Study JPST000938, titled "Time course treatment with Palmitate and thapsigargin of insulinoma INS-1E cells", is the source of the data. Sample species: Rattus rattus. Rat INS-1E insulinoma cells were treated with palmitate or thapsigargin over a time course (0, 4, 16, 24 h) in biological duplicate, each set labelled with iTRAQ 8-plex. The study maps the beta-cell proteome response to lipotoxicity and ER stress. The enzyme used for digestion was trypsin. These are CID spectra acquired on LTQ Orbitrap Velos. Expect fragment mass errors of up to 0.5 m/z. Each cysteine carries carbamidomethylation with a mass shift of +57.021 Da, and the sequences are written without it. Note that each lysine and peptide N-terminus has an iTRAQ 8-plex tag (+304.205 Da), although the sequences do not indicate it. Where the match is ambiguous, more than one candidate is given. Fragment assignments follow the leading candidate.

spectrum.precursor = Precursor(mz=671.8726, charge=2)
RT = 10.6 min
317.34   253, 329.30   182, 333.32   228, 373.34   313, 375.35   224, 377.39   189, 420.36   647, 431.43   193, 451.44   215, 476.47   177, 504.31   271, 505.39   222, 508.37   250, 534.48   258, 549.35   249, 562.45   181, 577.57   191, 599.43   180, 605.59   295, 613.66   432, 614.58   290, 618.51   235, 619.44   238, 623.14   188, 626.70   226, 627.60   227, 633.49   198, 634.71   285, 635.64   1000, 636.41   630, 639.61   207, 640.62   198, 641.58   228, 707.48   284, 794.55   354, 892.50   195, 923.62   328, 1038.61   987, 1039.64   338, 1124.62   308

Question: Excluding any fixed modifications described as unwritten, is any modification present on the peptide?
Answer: None to report.

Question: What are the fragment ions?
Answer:
m/z 420.36: b1
m/z 451.44: y1
m/z 508.37: y2
m/z 549.35: b2
m/z 618.51: y3-H2O or b3-H2O
m/z 619.44: y3-NH3
m/z 707.48: y4
m/z 794.55: y5
m/z 892.50: b6
m/z 923.62: y6

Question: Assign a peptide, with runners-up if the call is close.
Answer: DESAQGK - 0.99